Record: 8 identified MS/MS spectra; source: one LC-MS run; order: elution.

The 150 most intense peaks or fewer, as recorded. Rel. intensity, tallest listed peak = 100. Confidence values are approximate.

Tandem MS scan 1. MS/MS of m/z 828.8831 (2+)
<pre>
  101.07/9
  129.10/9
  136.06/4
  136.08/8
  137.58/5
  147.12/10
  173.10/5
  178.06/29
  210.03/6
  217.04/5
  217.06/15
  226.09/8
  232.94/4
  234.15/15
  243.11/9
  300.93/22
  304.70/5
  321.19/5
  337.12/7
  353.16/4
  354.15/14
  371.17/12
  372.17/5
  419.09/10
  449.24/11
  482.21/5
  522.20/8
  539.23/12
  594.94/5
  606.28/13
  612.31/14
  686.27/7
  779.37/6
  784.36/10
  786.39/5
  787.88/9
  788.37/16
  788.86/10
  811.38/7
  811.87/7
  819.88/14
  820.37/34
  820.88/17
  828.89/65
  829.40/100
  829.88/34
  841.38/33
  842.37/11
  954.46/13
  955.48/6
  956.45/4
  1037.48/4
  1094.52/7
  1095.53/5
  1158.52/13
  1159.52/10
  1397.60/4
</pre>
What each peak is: 147.12 = y1 | 234.15 = y2 | 449.24 = y4 | 612.31 = y5 | 784.36 = y7 | 841.38 = y8 | 954.46 = y9 | 1158.52 = y11 | 243.11 = b2 | 371.17 = b3 | 129.10 = y1-H2O | 1094.52 = y11-CH4SO | 226.09 = b2-NH3 | 353.16 = b3-H2O | 354.15 = b3-NH3 | 482.21 = b4-NH3 | 539.23 = b5-NH3 | 686.27 = b6-NH3 | 101.07 = a1 | 819.88 = parent-H2O 2+ | 820.37 = parent-NH3 2+ | 136.08 = imm Y | 820.88 = parent-NH3 2+ isotope | 1095.53 = y11-CH4SO isotope | 1159.52 = y11 isotope
Best hit: QNQQGM(+15.99)LGGDYSQSK
Assignment confidence: 99%
Close rivals: none
Calculated mass: 1655.7209 Da | Neutral mass: 1655.752 Da | Residues the ladder does not order: Q1-N2, G5-M6, G9-D10, S12-Q13

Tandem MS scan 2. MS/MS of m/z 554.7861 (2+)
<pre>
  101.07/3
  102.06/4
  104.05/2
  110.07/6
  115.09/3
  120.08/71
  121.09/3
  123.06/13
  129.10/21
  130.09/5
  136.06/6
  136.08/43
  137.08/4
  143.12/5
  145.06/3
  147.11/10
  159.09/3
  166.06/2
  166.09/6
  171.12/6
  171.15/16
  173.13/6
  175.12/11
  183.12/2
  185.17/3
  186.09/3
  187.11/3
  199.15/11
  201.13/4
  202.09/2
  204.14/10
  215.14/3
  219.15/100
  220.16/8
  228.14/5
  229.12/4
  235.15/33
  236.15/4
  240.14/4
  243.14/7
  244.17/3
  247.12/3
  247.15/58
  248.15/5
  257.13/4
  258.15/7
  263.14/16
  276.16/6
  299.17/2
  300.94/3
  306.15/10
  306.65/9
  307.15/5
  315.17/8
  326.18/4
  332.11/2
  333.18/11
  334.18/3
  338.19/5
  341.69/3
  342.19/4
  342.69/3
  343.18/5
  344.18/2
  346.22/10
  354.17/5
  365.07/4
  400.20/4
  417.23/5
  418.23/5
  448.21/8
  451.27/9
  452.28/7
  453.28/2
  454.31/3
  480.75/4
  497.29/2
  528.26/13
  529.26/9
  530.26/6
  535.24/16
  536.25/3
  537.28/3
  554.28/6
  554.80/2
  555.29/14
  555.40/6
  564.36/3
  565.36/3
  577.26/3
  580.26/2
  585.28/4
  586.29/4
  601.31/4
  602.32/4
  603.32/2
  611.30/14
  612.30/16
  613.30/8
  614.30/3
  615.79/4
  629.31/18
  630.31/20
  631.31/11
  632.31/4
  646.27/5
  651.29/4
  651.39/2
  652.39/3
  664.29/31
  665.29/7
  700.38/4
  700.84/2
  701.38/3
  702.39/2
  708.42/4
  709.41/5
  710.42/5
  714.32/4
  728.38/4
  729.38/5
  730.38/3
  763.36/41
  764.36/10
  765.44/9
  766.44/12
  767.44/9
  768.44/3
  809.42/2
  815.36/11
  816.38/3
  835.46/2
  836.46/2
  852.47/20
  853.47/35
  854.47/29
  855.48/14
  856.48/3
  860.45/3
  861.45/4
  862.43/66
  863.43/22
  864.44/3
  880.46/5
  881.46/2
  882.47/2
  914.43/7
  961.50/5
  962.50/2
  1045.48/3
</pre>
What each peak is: 147.11 = y1 | 204.14 = y2 | 333.18 = y3 | 448.21 = y4 | 535.24 = y5 | 664.29 = y6 | 763.36 = y7 | 862.43 = y8 | 961.50 = y9 | 247.15 = b2 | 346.22 = b3 | 129.10 = y1-H2O | 130.09 = y1-NH3 | 187.11 = y2-NH3 | 315.17 = y3-H2O | 219.15 = a2 | 171.15 = int(VV-CO) | 199.15 = int(VV) | 201.13 = int(VE-CO) | 229.12 = int(VE) | 332.11 = int(ESD) | 102.06 = imm E | 120.08 = imm F | 121.09 = imm F isotope | 220.16 = a2 isotope | 248.15 = b2 isotope | 334.18 = y3 isotope | 536.25 = y5 isotope | 665.29 = y6 isotope | 764.36 = y7 isotope | 863.43 = y8 isotope | 864.44 = y8 2nd isotope | 962.50 = y9 isotope
Best hit: FVVVESDEGK
Assignment confidence: 99%
Close rivals: none
Calculated mass: 1107.5448 Da | Neutral mass: 1107.558 Da | Residues the ladder does not order: none
Likely interfering peptide: VYVAANMVTHEGDEK/3 at m/z 554.94, with 263.14 = b2 | 276.16 = y2 | 577.26 = y5 | 714.32 = y6 | 815.36 = y7 | 914.43 = y8 | 1045.48 = y9

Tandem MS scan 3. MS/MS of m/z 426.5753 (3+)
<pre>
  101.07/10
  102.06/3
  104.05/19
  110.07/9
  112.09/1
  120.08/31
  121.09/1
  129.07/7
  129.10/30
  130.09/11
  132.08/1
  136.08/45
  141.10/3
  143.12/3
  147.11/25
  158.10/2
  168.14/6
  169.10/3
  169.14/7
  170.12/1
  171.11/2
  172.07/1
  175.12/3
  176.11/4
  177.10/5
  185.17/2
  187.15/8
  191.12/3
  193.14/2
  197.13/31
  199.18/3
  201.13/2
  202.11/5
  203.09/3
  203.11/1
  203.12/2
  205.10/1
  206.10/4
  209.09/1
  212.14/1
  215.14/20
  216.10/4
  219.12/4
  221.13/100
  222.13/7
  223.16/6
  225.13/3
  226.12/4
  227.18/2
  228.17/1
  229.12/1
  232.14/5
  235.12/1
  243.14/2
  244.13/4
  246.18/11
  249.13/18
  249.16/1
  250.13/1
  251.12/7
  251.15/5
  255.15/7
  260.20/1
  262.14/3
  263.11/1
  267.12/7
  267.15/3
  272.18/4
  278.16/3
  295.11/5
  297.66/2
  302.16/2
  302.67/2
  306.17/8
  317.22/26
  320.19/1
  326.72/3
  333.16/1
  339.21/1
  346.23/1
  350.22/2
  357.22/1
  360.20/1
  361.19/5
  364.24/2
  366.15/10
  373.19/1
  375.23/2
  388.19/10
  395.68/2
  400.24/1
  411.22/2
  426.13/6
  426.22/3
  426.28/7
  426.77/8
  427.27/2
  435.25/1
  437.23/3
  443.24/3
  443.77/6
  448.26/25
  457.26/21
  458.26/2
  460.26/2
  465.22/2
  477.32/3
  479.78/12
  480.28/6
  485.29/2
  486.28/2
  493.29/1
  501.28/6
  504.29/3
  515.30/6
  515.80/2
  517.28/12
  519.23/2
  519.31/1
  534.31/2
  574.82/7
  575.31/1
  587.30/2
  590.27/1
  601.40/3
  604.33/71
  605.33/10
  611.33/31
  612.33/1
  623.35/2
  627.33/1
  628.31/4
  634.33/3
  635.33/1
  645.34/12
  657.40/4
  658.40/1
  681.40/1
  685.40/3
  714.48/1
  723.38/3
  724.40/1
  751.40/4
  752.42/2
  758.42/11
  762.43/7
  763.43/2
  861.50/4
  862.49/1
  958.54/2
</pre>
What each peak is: 147.11 = y1 | 278.16 = y2 | 519.31 = y4 | 634.33 = y5 | 762.43 = y6 | 861.50 = y7 | 958.54 = y8 | 479.78 = y8 2+ | 320.19 = y8 3+ | 515.30 = y9 2+ | 249.13 = b2 | 129.10 = y1-H2O | 130.09 = y1-NH3 | 302.16 = b3-H2O | 221.13 = a2 | 373.19 = int(QIM) | 681.40 = int(PVKDQI) | 101.07 = imm Q | 104.05 = imm M | 120.08 = imm F | 121.09 = imm F isotope | 222.13 = a2 isotope | 250.13 = b2 isotope | 480.28 = y8 2+ isotope | 515.80 = y9 2+ isotope | 763.43 = y6 isotope | 862.49 = y7 isotope
Best hit: TFAPVKDQIMK
Assignment confidence: 99%
Close rivals: none
Calculated mass: 1276.6849 Da | Neutral mass: 1276.704 Da | Residues the ladder does not order: T1-F2, Q8-I9
Likely interfering peptide: MFDKLQGVEGR/3 at m/z 427.23, with 175.12 = y1 | 232.14 = y2 | 361.19 = y3 | 460.26 = y4 | 517.28 = y5 | 635.33 = b5 | 645.34 = y6 | 758.42 = y7

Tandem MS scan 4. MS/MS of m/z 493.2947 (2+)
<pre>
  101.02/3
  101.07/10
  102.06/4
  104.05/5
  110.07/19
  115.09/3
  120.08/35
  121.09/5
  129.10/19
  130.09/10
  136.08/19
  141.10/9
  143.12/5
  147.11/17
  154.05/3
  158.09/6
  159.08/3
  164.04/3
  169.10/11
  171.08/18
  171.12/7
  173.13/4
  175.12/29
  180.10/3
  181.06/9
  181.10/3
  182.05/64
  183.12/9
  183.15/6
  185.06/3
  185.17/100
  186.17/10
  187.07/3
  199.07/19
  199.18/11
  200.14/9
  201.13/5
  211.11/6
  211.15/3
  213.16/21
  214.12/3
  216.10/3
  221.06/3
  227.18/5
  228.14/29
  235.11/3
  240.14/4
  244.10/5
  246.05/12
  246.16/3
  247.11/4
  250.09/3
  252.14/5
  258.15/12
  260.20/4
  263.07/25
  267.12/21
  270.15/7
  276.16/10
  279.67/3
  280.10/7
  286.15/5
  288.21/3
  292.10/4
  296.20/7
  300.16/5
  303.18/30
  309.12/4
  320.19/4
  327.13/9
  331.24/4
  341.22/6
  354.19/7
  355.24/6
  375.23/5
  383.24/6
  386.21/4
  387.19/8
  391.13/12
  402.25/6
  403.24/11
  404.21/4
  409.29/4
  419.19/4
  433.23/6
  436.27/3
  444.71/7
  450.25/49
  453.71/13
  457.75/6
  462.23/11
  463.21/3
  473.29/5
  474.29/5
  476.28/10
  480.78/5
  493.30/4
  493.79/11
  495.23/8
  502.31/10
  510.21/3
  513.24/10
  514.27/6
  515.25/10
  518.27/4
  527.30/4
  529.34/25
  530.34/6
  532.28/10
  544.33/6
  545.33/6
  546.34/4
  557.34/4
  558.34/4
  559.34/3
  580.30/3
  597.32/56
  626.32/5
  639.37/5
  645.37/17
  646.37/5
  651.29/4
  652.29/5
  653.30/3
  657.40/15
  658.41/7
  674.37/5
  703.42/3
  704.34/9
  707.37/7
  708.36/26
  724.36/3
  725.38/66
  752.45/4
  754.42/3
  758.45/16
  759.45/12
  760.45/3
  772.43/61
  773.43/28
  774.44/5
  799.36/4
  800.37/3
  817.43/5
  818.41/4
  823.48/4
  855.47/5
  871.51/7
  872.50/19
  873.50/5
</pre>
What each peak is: 147.11 = y1 | 276.16 = y2 | 532.28 = y4 | 645.37 = y5 | 758.45 = y6 | 872.50 = y7 | 228.14 = b2 | 341.22 = b3 | 129.10 = y1-H2O | 130.09 = y1-NH3 | 258.15 = y2-H2O | 387.19 = y3-NH3 | 514.27 = y4-H2O | 515.25 = y4-NH3 | 855.47 = y7-NH3 | 211.11 = b2-NH3 | 200.14 = a2 | 101.07 = imm Q | 102.06 = imm E | 646.37 = y5 isotope | 759.45 = y6 isotope | 760.45 = y6 2nd isotope | 873.50 = y7 isotope
Best hit: INLLQQEK
Assignment confidence: 90%
Close rivals: none
Calculated mass: 984.5604 Da | Neutral mass: 984.575 Da | Residues the ladder does not order: none
Likely interfering peptide: DM(+15.99)QFFGAR/2 at m/z 494.23, with 175.12 = y1 | 246.16 = y2 | 263.07 = b2 | 303.18 = y3 | 391.13 = b3 | 450.25 = y4 | 597.32 = y5 | 725.38 = y6

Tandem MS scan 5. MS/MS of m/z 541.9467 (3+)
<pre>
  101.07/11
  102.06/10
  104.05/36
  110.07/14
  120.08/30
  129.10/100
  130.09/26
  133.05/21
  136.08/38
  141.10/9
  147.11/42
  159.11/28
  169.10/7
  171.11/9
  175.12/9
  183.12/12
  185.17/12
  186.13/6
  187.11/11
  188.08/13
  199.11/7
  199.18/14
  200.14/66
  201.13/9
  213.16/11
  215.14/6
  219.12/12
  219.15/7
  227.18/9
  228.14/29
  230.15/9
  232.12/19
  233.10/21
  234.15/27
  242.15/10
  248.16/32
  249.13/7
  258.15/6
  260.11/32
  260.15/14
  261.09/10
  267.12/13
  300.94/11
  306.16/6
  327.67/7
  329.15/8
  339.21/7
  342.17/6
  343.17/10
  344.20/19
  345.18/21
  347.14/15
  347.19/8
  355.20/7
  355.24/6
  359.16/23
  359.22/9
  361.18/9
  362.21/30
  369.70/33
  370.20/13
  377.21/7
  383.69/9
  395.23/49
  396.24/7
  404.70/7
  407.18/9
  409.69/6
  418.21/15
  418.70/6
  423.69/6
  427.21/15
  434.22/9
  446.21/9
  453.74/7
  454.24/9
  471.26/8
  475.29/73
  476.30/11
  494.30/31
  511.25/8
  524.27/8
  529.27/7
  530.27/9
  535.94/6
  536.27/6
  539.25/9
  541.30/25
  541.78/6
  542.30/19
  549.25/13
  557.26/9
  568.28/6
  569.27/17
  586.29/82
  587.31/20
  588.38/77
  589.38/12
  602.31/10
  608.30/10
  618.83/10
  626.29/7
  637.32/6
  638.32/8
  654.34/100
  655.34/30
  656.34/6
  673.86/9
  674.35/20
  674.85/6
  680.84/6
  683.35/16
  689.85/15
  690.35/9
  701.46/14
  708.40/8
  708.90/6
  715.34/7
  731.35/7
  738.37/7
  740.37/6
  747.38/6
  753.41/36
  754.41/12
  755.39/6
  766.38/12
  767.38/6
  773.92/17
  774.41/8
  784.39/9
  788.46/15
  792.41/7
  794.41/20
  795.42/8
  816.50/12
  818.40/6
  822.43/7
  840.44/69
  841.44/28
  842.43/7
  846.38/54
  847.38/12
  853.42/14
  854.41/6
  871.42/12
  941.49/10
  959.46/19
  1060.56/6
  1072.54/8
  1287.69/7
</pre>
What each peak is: 147.11 = y1 | 248.16 = y2 | 395.23 = y3 | 494.30 = y4 | 654.34 = y5 | 327.67 = y5 2+ | 753.41 = y6 | 377.21 = y6 2+ | 840.44 = y7 | 941.49 = y8 | 755.39 = y13 2+ | 228.14 = b2 | 471.26 = b4 | 586.29 = b5 | 683.35 = b6 | 342.17 = b6 2+ | 784.39 = b7 | 871.42 = b8 | 129.10 = y1-H2O | 130.09 = y1-NH3 | 230.15 = y2-H2O | 822.43 = y7-H2O | 626.29 = y11-NH3 2+ | 689.85 = y12-H2O 2+ | 339.21 = b3-NH3 | 454.24 = b4-NH3 | 568.28 = b5-H2O | 569.27 = b5-NH3 | 766.38 = b7-H2O | 383.69 = b7-H2O 2+ | 853.42 = b8-H2O | 427.21 = b8-H2O 2+ | 200.14 = a2 | 535.94 = parent-H2O 3+ | 347.14 = int(SVC(+57.02)) | 359.16 = int(KDD) | 407.18 = int(C(+57.02)VF) | 446.21 = int(SVC(+57.02)V) | 120.08 = imm F | 133.05 = imm C(cam) | 396.24 = y3 isotope | 536.27 = parent-H2O 3+ isotope | 655.34 = y5 isotope | 656.34 = y5 2nd isotope | 690.35 = y12-H2O 2+ isotope | 754.41 = y6 isotope | 841.44 = y7 isotope | 854.41 = b8-H2O isotope
Best hit: NLKDDPTSVC(+57.02)VFTK
Assignment confidence: 99%
Close rivals: none
Calculated mass: 1622.7974 Da | Neutral mass: 1622.818 Da | Residues the ladder does not order: K3-D4

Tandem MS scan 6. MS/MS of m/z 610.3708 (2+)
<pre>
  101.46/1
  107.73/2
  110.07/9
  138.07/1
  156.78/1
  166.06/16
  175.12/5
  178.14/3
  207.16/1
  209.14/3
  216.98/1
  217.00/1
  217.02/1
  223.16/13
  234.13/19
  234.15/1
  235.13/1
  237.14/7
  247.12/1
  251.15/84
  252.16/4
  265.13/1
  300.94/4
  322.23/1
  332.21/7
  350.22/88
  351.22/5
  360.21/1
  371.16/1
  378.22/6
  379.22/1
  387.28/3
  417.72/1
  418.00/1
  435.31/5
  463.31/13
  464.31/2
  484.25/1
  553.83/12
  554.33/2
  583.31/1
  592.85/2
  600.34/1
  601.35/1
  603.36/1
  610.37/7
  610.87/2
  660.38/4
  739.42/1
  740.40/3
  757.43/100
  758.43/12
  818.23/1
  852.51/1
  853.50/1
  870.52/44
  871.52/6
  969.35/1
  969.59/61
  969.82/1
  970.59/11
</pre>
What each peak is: 175.12 = y1 | 387.28 = y3 | 603.36 = y5 | 660.38 = y6 | 757.43 = y7 | 870.52 = y8 | 969.59 = y9 | 553.83 = y10 2+ | 251.15 = b2 | 350.22 = b3 | 463.31 = b4 | 739.42 = y7-H2O | 740.40 = y7-NH3 | 852.51 = y8-H2O | 332.21 = b3-H2O | 223.16 = a2 | 322.23 = a3 | 435.31 = a4 | 610.37 = parent 2+ | 209.14 = int(HV-CO) | 237.14 = int(HV) | 371.16 = int(PGSE) | 484.25 = int(PGSEL) | 583.31 = int(PGSELV) | 110.07 = imm H | 252.16 = b2 isotope | 351.22 = b3 isotope | 464.31 = b4 isotope | 554.33 = y10 2+ isotope | 610.87 = parent 2+ isotope | 758.43 = y7 isotope | 871.52 = y8 isotope | 970.59 = y9 isotope
Best hit: LHVIPGSELVR
Assignment confidence: 99%
Close rivals: none
Calculated mass: 1218.7085 Da | Neutral mass: 1218.727 Da | Residues the ladder does not order: S7-E8, L9-V10

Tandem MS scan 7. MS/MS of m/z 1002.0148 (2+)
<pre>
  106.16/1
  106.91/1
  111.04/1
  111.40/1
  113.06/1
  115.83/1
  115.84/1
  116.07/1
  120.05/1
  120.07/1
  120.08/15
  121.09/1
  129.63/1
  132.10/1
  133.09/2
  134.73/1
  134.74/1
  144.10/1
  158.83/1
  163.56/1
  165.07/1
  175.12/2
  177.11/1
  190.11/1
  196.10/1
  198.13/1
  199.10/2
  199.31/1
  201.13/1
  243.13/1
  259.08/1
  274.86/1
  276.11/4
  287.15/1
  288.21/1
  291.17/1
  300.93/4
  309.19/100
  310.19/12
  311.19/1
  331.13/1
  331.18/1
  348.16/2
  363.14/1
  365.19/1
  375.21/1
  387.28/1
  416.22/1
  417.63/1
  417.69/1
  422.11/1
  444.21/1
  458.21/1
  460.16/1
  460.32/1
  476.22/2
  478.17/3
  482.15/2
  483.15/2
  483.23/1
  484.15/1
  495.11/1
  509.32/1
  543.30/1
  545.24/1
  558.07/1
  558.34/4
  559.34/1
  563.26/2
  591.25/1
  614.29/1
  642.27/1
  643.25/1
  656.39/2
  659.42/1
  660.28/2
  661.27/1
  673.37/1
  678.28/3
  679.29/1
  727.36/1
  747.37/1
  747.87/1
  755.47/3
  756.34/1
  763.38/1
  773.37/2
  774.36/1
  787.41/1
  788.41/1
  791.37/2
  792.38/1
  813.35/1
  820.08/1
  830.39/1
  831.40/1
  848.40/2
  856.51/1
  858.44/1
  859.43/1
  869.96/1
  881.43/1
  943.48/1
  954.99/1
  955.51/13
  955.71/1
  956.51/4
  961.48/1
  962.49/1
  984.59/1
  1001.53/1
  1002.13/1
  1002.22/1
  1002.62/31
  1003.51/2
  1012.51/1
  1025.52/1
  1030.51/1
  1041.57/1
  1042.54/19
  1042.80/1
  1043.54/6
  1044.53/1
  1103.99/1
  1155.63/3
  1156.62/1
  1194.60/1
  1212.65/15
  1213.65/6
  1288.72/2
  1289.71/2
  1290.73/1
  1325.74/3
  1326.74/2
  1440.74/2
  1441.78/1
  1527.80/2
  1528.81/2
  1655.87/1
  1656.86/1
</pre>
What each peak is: 175.12 = y1 | 288.21 = y2 | 387.28 = y3 | 558.34 = y5 | 673.37 = y6 | 787.41 = y7 | 955.51 = y9 | 1042.54 = y10 | 1155.63 = y11 | 1212.65 = y12 | 1325.74 = y13 | 1527.80 = y15 | 1655.87 = y16 | 201.13 = b2 | 348.16 = b3 | 476.22 = b4 | 563.26 = b5 | 678.28 = b6 | 791.37 = b7 | 848.40 = b8 | 961.48 = b9 | 1025.52 = y10-NH3 | 458.21 = b4-H2O | 545.24 = b5-H2O | 614.29 = b6-CH4SO | 660.28 = b6-H2O | 661.27 = b6-NH3 | 773.37 = b7-H2O | 830.39 = b8-H2O | 1030.51 = b10-H2O | 763.38 = a7 | 331.13 = int(QSD) | 363.14 = int(M(+15.99)QS) | 444.21 = int(QSDI) | 478.17 = int(M(+15.99)QSD) | 559.34 = y5 isotope | 679.29 = b6 isotope | 788.41 = y7 isotope | 792.38 = b7 isotope | 956.51 = y9 isotope | 962.49 = b9 isotope | 1043.54 = y10 isotope | 1156.62 = y11 isotope | 1213.65 = y12 isotope | 1326.74 = y13 isotope | 1528.81 = y15 isotope | 1656.86 = y16 isotope
Best hit: SLM(+15.99)QSDIGISPANDGNVIR
Assignment confidence: 99%
Close rivals: none
Calculated mass: 2001.9790 Da | Neutral mass: 2002.015 Da | Residues the ladder does not order: S1-L2, P11-A12, G15-N16

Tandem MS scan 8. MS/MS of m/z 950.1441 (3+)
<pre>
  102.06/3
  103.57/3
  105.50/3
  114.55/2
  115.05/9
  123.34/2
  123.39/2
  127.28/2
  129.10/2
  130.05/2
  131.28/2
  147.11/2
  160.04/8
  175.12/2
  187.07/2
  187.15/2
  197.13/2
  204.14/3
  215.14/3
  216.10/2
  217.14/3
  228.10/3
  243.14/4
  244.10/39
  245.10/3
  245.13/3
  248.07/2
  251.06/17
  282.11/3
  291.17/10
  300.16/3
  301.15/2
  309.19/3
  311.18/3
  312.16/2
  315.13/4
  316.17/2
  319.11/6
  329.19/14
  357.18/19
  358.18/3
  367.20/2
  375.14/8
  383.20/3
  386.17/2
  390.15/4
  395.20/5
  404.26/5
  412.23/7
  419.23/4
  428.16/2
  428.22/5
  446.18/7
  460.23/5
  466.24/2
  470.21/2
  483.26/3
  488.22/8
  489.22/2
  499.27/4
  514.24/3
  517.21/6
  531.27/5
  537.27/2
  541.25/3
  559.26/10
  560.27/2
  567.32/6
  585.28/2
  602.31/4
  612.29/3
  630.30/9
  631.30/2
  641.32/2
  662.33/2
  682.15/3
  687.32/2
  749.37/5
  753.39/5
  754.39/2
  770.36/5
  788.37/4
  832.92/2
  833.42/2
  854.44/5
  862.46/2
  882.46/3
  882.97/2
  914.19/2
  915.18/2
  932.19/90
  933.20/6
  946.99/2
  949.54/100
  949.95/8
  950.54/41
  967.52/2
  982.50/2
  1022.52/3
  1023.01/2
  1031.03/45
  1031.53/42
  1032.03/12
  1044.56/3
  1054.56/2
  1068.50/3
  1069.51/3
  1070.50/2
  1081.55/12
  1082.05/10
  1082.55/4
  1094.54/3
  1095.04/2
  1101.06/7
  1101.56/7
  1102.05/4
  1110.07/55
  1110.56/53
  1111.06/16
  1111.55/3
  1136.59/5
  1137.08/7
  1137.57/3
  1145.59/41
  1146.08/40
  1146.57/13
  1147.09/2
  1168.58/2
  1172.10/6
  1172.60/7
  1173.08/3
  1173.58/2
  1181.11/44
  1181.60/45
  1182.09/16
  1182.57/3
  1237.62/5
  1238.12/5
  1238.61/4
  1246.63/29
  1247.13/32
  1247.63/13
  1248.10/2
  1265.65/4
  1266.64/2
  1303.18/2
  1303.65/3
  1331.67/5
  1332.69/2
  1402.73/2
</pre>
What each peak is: 147.11 = y1 | 204.14 = y2 | 291.17 = y3 | 404.26 = y4 | 567.32 = y5 | 753.39 = y7 | 854.44 = y8 | 967.52 = y9 | 1054.56 = y10 | 1265.65 = y12 | 832.92 = y15 2+ | 882.46 = y16 2+ | 946.99 = y17 2+ | 982.50 = y18 2+ | 1031.03 = y19 2+ | 1081.55 = y20 2+ | 1110.07 = y21 2+ | 1145.59 = y22 2+ | 1181.11 = y23 2+ | 1246.63 = y24 2+ | 1303.18 = y25 2+ | 115.05 = b2 | 244.10 = b3 | 357.18 = b4 | 488.22 = b5 | 559.26 = b6 | 630.30 = b7 | 687.32 = b8 | 788.37 = b9 | 129.10 = y1-H2O | 1022.52 = y19-NH3 2+ | 1101.06 = y21-H2O 2+ | 1136.59 = y22-H2O 2+ | 1172.10 = y23-H2O 2+ | 1237.62 = y24-H2O 2+ | 470.21 = b5-H2O | 541.25 = b6-H2O | 612.29 = b7-H2O | 770.36 = b9-H2O | 216.10 = a3 | 329.19 = a4 | 460.23 = a5 | 531.27 = a6 | 602.31 = a7 | 187.07 = int(GE) | 187.15 = int(LT-CO) | 197.13 = int(LT-H2O) | 215.14 = int(LT) | 217.14 = int(IM-CO) | 243.14 = int(EI) | 245.13 = int(IM) | 300.16 = int(GEI) | 301.15 = int(AAGT) | 316.17 = int(IMA) | 412.23 = int(PNSL) | 499.27 = int(VERN) | 102.06 = imm E | 245.10 = b3 isotope | 358.18 = b4 isotope | 489.22 = b5 isotope | 560.27 = b6 isotope | 631.30 = b7 isotope | 754.39 = y7 isotope | 833.42 = y15 2+ isotope | 1031.53 = y19 2+ isotope | 1032.03 = y19 2+ 2nd isotope | 1082.05 = y20 2+ isotope | 1082.55 = y20 2+ 2nd isotope | 1101.56 = y21-H2O 2+ isotope | 1110.56 = y21 2+ isotope | 1146.08 = y22 2+ isotope | 1238.12 = y24-H2O 2+ isotope | 1238.61 = y24-H2O 2+ 2nd isotope | 1247.13 = y24 2+ isotope | 1247.63 = y24 2+ 2nd isotope | 1266.64 = y12 isotope
Best hit: GGEIMAAGTPAEVERNPNSLTGEYLSGK
Assignment confidence: 99%
Close rivals: none
Calculated mass: 2847.3709 Da | Neutral mass: 2847.410 Da | Residues the ladder does not order: E14-N16, P17-N18, G22-E23

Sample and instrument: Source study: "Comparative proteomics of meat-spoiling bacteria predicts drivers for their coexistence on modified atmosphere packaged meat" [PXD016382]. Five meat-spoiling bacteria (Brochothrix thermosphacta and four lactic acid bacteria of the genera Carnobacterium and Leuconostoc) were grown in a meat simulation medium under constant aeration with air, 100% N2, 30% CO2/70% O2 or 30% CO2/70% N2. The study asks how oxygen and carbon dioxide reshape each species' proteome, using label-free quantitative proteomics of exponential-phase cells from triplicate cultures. Experimental condition: material: bacterial cells; medium: meat simulation medium; time: exponential growth phase. The proteins had been digested by trypsin. MS/MS on Q Exactive HF-X, fragmentation by HCD.